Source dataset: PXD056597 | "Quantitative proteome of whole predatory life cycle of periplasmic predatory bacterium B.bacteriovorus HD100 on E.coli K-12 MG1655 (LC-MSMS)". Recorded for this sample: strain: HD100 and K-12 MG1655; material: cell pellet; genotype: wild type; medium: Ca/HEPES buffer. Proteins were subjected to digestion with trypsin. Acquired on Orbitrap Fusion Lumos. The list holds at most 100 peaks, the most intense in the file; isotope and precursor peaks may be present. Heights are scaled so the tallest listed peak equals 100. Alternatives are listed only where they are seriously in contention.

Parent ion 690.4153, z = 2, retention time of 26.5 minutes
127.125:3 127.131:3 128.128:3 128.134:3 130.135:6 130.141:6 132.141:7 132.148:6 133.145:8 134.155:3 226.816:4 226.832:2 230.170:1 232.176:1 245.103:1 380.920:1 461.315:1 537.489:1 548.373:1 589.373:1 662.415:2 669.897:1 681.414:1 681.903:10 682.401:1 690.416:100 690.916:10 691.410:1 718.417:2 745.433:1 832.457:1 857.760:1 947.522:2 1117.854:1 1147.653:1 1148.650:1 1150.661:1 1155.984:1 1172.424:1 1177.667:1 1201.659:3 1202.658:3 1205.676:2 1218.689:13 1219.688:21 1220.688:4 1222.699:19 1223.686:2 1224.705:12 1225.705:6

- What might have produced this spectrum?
  (tmtpro)-RQEGGPK(tmtpro)
Confidence: probable, 90%

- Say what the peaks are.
  690.416: precursor++; 681.903: precursor-NH3++; 690.916: precursor++ M+1; 133.145: reporter ion; 132.141: reporter ion; 130.135: reporter ion; 130.141: reporter ion; 132.148: reporter ion; 127.125: reporter ion; 128.134: reporter ion; 128.128: reporter ion; 127.131: reporter ion; 134.155: reporter ion; 718.417: b3; 662.415: y4; 589.373: b2; 681.414: precursor-H2O++; 682.401: precursor-NH3++ M+1; 461.315: b1; 548.373: y2; 832.457: b5